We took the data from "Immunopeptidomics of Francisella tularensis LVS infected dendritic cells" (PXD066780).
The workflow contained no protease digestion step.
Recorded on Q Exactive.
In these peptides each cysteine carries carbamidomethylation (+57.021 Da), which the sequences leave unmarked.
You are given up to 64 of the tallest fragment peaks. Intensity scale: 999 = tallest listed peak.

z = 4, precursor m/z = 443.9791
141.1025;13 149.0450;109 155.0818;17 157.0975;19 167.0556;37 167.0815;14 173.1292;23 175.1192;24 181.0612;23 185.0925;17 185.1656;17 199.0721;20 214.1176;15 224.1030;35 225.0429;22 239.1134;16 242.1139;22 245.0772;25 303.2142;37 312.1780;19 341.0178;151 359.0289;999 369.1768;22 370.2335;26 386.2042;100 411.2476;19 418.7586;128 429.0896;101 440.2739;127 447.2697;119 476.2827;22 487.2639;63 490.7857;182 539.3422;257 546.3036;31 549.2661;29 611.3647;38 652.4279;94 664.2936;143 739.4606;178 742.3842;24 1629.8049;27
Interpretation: KQEYDESGPSIVHRK
P(correct): 99%
Mods: none | Theoretical neutral mass: 1771.8853 Da | Mass error: +1.1 ppm | Explained intensity: 47% | Backbone bonds with an ion: 11 of 14 | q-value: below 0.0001 | Observed mass: 1771.887 Da | Order not fixed by the main ion series: K1-E3, R14-K15
Fragment matches:
303.2142 → y2
440.2739 → y3
539.3422 → y4
652.4279 → y5
739.4606 → y6
370.2335 → y6^2
418.7586 → y7^2
447.2697 → y8^2
490.7857 → y9^2
386.2042 → b3
549.2661 → b4
664.2936 → b5
546.3036 → y10-H2O^2
369.1768 → b3-NH3
185.0925 → b3-NH3^2
155.0818 → GP internal
224.1030 → SGP-H2O internal
242.1139 → SGP internal
245.0772 → DE internal